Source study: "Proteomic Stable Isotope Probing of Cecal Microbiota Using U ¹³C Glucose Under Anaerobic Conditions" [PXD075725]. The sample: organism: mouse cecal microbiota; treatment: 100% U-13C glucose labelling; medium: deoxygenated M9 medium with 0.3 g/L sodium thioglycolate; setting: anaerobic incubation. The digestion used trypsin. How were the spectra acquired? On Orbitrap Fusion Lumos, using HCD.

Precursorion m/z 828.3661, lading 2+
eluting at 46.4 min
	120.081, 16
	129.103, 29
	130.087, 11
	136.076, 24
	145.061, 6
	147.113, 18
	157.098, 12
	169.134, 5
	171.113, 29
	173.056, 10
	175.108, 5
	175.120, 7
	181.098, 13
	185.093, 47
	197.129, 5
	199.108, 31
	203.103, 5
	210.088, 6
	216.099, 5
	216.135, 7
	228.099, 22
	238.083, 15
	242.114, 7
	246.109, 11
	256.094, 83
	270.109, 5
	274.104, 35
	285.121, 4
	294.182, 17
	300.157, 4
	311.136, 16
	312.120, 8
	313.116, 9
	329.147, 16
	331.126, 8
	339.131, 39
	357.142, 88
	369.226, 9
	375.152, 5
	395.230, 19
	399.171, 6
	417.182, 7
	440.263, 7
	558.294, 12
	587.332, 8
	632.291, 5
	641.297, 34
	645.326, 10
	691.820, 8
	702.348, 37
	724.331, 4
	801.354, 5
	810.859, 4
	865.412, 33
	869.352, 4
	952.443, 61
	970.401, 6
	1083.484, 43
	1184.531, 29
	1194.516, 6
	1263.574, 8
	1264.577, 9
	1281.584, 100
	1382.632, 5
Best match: DGTTPTMSYGSYTFK [99%]
Elemental formula: C73H106N16O26S
Calculated mass: 1654.7185 Da
Intensity explained: 78%
Bond coverage: 13 of 14
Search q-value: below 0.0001
Matched peaks:
120.081 F immonium
129.103 y1-H2O+
130.087 y1-NH3+
136.076 Y immonium
145.061 a2+
147.113 y1+
171.113 internal TP-CO
173.056 b2+
175.108 internal TT-CO
181.098 internal TP-H2O
185.093 internal TT-H2O
199.108 internal TP
203.103 internal TT
246.109 a3+
256.094 b3-H2O+
274.104 b3+
294.182 y2+
300.157 internal TTP
357.142 b4-H2O+
375.152 b4+
395.230 y3+
417.182 internal PTMS
558.294 y4+
632.291 y11-H2O++
641.297 y11++
645.326 y5+
691.820 y12++
702.348 y6+
865.412 y7+
952.443 y8+
1083.484 y9+
1184.531 y10+
1263.574 y11-H2O+
1264.577 y11-H2O+ iso1
1281.584 y11+
1382.632 y12+